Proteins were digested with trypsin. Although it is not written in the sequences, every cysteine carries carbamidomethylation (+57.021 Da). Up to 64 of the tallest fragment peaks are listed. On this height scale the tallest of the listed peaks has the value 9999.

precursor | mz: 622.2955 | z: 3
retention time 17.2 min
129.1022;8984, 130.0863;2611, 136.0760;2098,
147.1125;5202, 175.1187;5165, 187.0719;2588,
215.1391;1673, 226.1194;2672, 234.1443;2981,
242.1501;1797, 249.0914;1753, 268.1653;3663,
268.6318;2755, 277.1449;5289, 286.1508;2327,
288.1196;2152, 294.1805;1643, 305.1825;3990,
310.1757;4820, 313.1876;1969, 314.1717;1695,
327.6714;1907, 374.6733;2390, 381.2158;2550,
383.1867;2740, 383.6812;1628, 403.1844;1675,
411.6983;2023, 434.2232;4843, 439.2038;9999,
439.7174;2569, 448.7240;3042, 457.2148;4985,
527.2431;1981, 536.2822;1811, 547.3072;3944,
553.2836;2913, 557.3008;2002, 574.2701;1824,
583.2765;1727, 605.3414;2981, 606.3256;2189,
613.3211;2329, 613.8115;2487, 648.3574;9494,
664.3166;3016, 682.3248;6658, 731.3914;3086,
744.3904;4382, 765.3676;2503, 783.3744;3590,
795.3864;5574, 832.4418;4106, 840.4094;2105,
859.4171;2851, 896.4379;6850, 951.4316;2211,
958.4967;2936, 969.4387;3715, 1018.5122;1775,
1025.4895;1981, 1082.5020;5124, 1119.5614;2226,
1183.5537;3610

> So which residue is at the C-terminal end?
Lysine, symbol K.

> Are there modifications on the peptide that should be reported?
Yes, record oxidation on M11.

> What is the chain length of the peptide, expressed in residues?
A total of 17 residues.

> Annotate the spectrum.
147.1125 (y1 +K), 234.1443 (y2 +S), 305.1825 (y3 +A), 434.2232 (y4 +E), 547.3072 (y5 +I), 648.3574 (y6 +T), 795.3864 (y7 +M[+15.9949]), 896.4379 (y8 +T), 448.7240 (y8^2+), 1025.4895 (y9 +E), 1082.5020 (y10 +G), 1183.5537 (y11 +T), 187.0719 (b2 +EG), 457.2148 (b4 +RN), 682.3248 (b6 +PQ), 783.3744 (b7 +T), 969.4387 (b9 +GE), 129.1022 (y1-H2O), 130.0863 (y1-NH3), 731.3914 (y7-CH4SO), 832.4418 (y8-CH4SO), 439.7174 (y8-H2O^2+), 583.2765 (y11-H2O^2+), 859.4171 (y16-H2O^2+), 439.2038 (b4-H2O), 268.6318 (b5-H2O^2+), 664.3166 (b6-H2O), 765.3676 (b7-H2O), 383.1867 (b7-H2O^2+), 383.6812 (b7-NH3^2+), 411.6983 (b8-H2O^2+), 951.4316 (b9-H2O), 215.1391 (int(TI)), 226.1194 (int(PQ)), 249.0914 (int(TM[+15.9949])), 288.1196 (int(TGE)), 314.1717 (int(IEA))

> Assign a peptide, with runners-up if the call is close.
EGRNPQTGETM[+15.9949]TIEASK
Confidence: very high